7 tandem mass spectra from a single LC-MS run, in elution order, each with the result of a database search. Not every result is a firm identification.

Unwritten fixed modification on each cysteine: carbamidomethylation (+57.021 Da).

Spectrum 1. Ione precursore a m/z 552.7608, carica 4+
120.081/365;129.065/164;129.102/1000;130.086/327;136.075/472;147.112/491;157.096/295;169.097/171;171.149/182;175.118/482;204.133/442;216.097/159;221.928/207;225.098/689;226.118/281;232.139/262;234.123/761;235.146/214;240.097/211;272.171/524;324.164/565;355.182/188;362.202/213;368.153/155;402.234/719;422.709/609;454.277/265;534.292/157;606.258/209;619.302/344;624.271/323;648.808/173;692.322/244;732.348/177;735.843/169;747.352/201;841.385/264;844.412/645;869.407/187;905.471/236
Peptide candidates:
1. SPSHSQLSSGLQEHNSEPTGK via the M+1 peak, high
PTMs: none
Order not fixed by the main ion series: S1-Q6, G10-E13, N15-E17, P18-T19
Peak assignments: 147.112 -> y1, 204.133 -> y2, 402.234 -> y4, 732.348 -> y7, 869.407 -> y8, 648.808 -> y12++, 692.322 -> y13++, 735.843 -> y14++, 624.271 -> b6, 129.102 -> y1-H2O, 130.086 -> y1-NH3, 606.258 -> b6-H2O, 157.096 -> a2

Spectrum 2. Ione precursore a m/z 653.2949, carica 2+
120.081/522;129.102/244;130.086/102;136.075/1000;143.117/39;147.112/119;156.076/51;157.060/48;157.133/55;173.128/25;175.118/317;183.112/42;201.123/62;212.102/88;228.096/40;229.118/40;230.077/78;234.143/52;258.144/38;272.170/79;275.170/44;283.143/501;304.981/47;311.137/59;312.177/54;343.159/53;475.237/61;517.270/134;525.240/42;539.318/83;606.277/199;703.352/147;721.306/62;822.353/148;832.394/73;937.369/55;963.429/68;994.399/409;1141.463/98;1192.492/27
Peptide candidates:
1. LN(deam)NMEWGGQQK, very high
PTMs: deamidation on N2
Order not fixed by the main ion series: G7-Q9
Peak assignments: 147.112 -> y1, 275.170 -> y2, 517.270 -> y5, 703.352 -> y6, 832.394 -> y7, 963.429 -> y8, 1192.492 -> y10, 229.118 -> b2, 343.159 -> b3, 129.102 -> y1-H2O, 130.086 -> y1-NH3, 258.144 -> y2-NH3, 1141.463 -> b10-H2O, 201.123 -> a2

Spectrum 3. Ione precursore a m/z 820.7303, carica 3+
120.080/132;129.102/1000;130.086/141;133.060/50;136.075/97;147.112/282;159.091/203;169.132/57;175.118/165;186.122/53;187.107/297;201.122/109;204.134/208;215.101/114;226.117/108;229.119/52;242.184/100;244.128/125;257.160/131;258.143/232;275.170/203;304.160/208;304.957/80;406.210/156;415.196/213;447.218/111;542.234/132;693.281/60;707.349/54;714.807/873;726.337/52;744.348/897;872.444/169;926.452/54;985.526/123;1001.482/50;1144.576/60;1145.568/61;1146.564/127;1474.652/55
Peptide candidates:
1. DVDKGTQHSDMFLLKPAEGGEGK via the M+1 peak, high
PTMs: none
Order not fixed by the main ion series: D1-V2, D3-K4, G5-Q7, H8-D10, M11-L13, K15-E18, G19-E21
Peak assignments: 147.112 -> y1, 204.134 -> y2, 447.218 -> y5, 872.444 -> y9, 985.526 -> y10, 1001.482 -> y19++, 215.101 -> b2, 744.348 -> b7, 542.234 -> b10++, 1474.652 -> b13, 129.102 -> y1-H2O, 130.086 -> y1-NH3, 186.122 -> y2-H2O, 726.337 -> b7-H2O, 187.107 -> a2, 120.080 -> imm. F

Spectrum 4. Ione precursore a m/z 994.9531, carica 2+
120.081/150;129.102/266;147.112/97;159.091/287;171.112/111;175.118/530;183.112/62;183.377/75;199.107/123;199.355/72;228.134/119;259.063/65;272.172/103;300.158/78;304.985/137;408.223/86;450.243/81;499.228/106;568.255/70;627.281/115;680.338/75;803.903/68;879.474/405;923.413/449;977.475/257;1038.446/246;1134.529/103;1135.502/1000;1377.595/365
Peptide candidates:
1. LNPTWNQPN(deam)QDTEAGFR, very high
PTMs: deamidation on N9
Order not fixed by the main ion series: L1-N2, P3-W5, N6-Q7, Q10-D11, T12-E13, A14-F16
Peak assignments: 175.118 -> y1, 450.243 -> y4, 680.338 -> y6, 923.413 -> y8, 1038.446 -> y9, 1135.502 -> y10, 568.255 -> y10++, 1377.595 -> y12, 228.134 -> b2, 408.223 -> b4-H2O, 171.112 -> internal-PT-CO, 199.107 -> internal-PT, 499.228 -> internal-NPTW, 120.081 -> imm. F, 159.091 -> imm. W

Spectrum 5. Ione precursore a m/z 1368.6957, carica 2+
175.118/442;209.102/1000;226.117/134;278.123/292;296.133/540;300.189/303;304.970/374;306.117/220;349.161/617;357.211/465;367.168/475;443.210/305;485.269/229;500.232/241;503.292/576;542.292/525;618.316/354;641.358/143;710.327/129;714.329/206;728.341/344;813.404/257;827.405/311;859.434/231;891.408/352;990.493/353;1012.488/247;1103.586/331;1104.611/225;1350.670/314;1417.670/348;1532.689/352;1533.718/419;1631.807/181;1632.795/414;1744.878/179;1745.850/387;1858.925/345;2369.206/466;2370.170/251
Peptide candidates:
1. AHSAPIN(deam)SVLLVDENALVTGDDTGGIR via the M+1 peak, low
2. AHSAPINSVLLVDENALVTGDDTGGIR via the M+2 peak, low
3. AHSAPINSVLLVDEN(deam)ALVTGDDTGGIR via the M+1 peak, very low
The 1 Da shift has two readings: isotope or deamidation.
Peak assignments (best match): 175.118 -> y1, 503.292 -> y5, 618.316 -> y6, 891.408 -> y9, 990.493 -> y10, 1103.586 -> y11, 1417.670 -> y14, 1532.689 -> y15, 1631.807 -> y16, 1744.878 -> y17, 2369.206 -> y23, 209.102 -> b2, 296.133 -> b3, 367.168 -> b4, 1104.611 -> b11, 1632.795 -> b16, 278.123 -> b3-H2O, 349.161 -> b4-H2O, 300.189 -> internal-SVL

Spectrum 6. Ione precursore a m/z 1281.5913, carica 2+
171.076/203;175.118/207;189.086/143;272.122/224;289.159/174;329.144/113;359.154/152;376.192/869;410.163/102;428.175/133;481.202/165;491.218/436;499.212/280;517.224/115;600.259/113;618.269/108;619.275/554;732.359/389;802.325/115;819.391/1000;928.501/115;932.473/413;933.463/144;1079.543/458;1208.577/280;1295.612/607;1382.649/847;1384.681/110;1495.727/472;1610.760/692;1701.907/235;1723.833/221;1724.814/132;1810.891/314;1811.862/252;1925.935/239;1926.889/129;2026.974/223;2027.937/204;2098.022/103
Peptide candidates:
1. STTSSATDSLDLSSEFLSLQDSGGR via the M+1 peak, very high
PTMs: none
Order not fixed by the main ion series: S1-T2, T3-D8
Peak assignments: 175.118 -> y1, 289.159 -> y3, 376.192 -> y4, 491.218 -> y5, 619.275 -> y6, 732.359 -> y7, 819.391 -> y8, 932.473 -> y9, 1079.543 -> y10, 1208.577 -> y11, 1295.612 -> y12, 1382.649 -> y13, 1495.727 -> y14, 1610.760 -> y15, 1723.833 -> y16, 1810.891 -> y17, 189.086 -> b2, 171.076 -> b2-H2O, 272.122 -> b3-H2O, 359.154 -> b4-H2O, 517.224 -> b6-H2O, 618.269 -> b7-H2O

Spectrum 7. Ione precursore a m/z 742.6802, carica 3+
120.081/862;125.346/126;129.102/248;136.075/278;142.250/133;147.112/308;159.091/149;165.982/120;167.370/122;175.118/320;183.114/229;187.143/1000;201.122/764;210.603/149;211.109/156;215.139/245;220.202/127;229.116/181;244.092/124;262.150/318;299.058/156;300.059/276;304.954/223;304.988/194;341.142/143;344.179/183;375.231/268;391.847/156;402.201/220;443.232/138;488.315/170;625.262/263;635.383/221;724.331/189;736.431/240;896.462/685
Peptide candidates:
1. EVSDGENLEQDLCTFLISR via the M+1 peak, high
PTMs: only the fixed ones
Order not fixed by the main ion series: E1-V2, S3-L12
Peak assignments: 175.118 -> y1, 262.150 -> y2, 375.231 -> y3, 488.315 -> y4, 635.383 -> y5, 736.431 -> y6, 896.462 -> y7, 229.116 -> b2, 211.109 -> b2-H2O, 201.122 -> a2, 244.092 -> internal-EN, 120.081 -> imm. F

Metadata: The material is from Mus musculus. The sample: material: male germ cells; fraction: fraction 1. The proteins underwent trypsin digestion. Which instrument and fragmentation? Q Exactive HF and HCD.